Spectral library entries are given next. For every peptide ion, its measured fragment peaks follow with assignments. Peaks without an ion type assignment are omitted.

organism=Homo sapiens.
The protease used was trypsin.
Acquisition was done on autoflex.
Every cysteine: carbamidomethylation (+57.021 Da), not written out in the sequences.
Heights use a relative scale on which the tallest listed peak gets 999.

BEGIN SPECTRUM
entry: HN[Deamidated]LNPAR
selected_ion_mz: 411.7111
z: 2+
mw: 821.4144
mz & Int. & Ion \\
253.092 & 64 & b2 \\
326.182 & 68 & y3-NH3 \\
343.206 & 98 & y3 \\
402.705 & 19 & precursor-H2O++ \\
440.221 & 120 & y4-NH3 \\
457.249 & 194 & y4 \\
480.215 & 78 & b4 \\
570.331 & 566 & y5 \\
685.359 & 999 & y6 \\
END SPECTRUM
Reliability: firm